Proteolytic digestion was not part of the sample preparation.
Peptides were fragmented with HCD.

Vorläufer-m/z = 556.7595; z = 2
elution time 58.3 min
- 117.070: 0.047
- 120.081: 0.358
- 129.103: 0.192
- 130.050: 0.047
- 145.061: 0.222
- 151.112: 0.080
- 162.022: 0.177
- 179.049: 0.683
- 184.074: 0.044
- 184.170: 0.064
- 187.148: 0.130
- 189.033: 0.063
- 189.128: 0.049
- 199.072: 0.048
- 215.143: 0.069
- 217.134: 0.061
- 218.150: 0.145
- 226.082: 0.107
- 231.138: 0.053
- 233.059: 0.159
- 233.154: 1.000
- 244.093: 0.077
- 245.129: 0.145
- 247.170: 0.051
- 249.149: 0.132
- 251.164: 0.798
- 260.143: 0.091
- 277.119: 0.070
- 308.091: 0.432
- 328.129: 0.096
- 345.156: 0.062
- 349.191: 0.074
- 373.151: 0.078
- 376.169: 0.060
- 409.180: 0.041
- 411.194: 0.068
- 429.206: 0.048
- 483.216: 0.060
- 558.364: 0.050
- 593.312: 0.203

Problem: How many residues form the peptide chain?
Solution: The peptide is 9 residues long.

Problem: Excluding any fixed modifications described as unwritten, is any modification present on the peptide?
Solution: No, none to report.

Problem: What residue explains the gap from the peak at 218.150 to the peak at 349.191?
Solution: Gap of 131.041 observed, consistent with residue mass 131.040 for methionine (M).

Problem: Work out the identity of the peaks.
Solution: Imm-F = 120.081; y5 = 593.312; y2 = 218.150; b2-18 = 226.082; b3-18 = 373.151; b2 = 244.093; y3 = 349.191

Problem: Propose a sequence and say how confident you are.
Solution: {"ENFEPFMKA": "very strong"}

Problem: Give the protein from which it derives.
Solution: Fatty acid-binding protein, liver (Fabp1, P12710), residues 13 to 21.

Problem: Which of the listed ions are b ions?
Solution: b2.

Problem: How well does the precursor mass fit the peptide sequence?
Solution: m/z (calc) = 556.7577; error = +3.2 ppm.